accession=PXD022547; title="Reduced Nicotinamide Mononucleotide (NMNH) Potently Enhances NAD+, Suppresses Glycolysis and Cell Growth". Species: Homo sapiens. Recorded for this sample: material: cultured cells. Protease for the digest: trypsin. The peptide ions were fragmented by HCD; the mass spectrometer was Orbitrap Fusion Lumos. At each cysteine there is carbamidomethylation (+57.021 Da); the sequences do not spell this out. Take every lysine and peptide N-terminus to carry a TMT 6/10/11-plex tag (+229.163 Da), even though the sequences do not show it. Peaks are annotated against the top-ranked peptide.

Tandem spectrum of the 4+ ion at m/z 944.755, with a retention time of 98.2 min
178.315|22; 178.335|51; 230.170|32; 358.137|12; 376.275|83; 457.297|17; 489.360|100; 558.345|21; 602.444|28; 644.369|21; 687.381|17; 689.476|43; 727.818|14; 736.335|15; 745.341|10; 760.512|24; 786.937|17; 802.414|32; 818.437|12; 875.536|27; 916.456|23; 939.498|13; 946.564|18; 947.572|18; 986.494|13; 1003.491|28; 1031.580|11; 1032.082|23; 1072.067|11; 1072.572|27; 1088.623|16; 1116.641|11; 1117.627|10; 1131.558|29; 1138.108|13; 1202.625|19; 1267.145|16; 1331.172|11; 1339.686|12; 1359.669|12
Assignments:
* 489.36 = y2
* 376.28 = y1
* 689.48 = y4
* 802.41 = b5
* 230.17 = tag ion
* 1003.49 = b7
* 602.44 = y3
* 1072.57 = b15++ M+1
* 875.54 = y6
* 760.51 = y5
* 1032.08 = y15++ M+1
* 916.46 = b6
* 558.35 = b3
* 457.30 = b2
* 687.38 = b4
* 358.14 = internal NQD
* 1072.07 = b15++
* 1031.58 = y15++
Likeliest peptide: NLTEDNSQNQDLIAKMEEQGLADASLLK
Estimated probability: 99%
Chemical formula: C152[13C]12H274N39[15N]3O56S; Explained intensity: 60%; Bond coverage: 14 of 27; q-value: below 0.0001